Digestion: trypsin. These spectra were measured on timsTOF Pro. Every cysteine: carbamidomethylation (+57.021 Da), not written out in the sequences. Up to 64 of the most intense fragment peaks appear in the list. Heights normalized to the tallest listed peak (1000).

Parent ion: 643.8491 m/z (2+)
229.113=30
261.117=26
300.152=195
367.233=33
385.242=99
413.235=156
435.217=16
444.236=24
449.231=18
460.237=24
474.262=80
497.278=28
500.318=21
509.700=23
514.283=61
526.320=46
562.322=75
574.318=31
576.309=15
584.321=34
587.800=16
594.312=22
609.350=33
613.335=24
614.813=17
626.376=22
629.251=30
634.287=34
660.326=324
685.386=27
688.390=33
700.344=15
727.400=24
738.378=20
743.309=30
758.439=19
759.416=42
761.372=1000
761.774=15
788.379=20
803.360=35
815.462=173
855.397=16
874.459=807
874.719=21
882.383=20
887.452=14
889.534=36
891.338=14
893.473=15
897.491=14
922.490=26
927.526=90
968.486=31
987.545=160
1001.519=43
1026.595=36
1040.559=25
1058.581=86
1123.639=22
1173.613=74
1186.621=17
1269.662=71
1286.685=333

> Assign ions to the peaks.
y(7) (761.372), y(8) (874.459), parent (1286.685), y(6) (660.326), b(3) (300.152), y(9) (987.545), b(4) (413.235), a(4) (385.242), y(10) (1058.581), y(4) (474.262), y(11) (1173.613), b(5) (526.320), b(6)-H2O (609.350), b(2) (229.113), y(10)-H2O (1040.559)

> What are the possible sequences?
#1 LDALITGEGELR (99%)

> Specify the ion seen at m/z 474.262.
The ion y(4) gives the peak at m/z 474.262; it corresponds to the last 4 residues (GELR), charge 1+.

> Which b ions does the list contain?
b2, b3, b4 and b5.

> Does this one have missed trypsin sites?
No site was missed.